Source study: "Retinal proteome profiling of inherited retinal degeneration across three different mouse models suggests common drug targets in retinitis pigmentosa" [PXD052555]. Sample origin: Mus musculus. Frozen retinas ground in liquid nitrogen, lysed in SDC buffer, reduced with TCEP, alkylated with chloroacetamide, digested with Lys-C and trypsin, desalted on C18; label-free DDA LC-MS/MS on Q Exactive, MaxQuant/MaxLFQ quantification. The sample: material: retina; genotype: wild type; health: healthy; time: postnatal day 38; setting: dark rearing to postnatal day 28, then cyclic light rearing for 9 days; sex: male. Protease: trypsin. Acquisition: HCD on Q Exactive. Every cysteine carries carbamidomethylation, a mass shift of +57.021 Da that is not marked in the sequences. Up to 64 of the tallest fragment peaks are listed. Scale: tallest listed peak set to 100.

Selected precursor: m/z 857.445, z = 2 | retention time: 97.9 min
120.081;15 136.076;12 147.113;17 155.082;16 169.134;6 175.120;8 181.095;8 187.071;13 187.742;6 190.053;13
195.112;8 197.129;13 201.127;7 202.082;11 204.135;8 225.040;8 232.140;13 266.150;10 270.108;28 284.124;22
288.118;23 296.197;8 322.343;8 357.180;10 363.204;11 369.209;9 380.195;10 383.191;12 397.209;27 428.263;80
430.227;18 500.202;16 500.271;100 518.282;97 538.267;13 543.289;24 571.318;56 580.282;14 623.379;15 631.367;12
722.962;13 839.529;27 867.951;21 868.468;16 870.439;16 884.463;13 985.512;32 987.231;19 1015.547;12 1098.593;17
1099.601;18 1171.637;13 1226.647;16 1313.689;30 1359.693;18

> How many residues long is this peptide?
Peptide length = 16 residues.

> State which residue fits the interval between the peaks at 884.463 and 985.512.
That is a gap of 101.049, so it matches threonine (T) (residue mass 101.048).

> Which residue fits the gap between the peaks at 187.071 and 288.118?
A residue mass of 101.048, that of threonine (T), matches the observed gap of 101.047.

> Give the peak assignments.
y1 +R (175.120); y2 +G (232.140); y4 +PV (428.263); y5 +D (543.289); y8 +NNI (884.463); y9 +T (985.512); y10 +I (1098.593); y11 +Q (1226.647); y12 +S (1313.689); b2 +DA (187.071); b3 +T (288.118); b3-H2O (270.108); b4-H2O (383.191); TLSQ internal (430.227); y10 M+1 (1099.601)

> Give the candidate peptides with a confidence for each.
1. DATLSQITNNIDPVGR (0.99)

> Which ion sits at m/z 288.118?
The peak at m/z 288.118 is the ion b3, which here means the first 3 residues (DAT), charge 1+.

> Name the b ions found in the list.
b2 and b3.